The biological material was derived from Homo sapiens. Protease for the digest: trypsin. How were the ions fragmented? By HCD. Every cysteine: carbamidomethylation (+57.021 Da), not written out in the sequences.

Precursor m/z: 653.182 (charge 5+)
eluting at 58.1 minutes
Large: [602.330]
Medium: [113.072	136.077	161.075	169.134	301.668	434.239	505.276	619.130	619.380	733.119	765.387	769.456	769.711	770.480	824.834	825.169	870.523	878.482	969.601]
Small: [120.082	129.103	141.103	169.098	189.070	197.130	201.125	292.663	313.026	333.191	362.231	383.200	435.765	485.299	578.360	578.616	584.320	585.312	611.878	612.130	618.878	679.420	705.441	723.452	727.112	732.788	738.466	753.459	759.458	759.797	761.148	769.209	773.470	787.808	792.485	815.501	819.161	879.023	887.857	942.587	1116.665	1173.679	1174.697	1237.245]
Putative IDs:
* GMPVTARVVFVFGPDKKLKLSILYPATTGR [60%]
* anything else [40%]
Peak labels:
ion	m/z
immonium F	120.082
immonium Y	136.077
internal PA-CO	141.103
a2+	161.075
internal PA	169.098
internal PV-CO	169.134
b2+	189.070
internal PV	197.130
internal VT	201.125
y6-H2O++	292.663
y6++	301.668
y3+	333.191
y7++	383.200
y4+	434.239
y5+	505.276
y6-H2O+	584.320
y6+	602.330
y7+	765.387
y8+	878.482
y11-H2O+	1173.679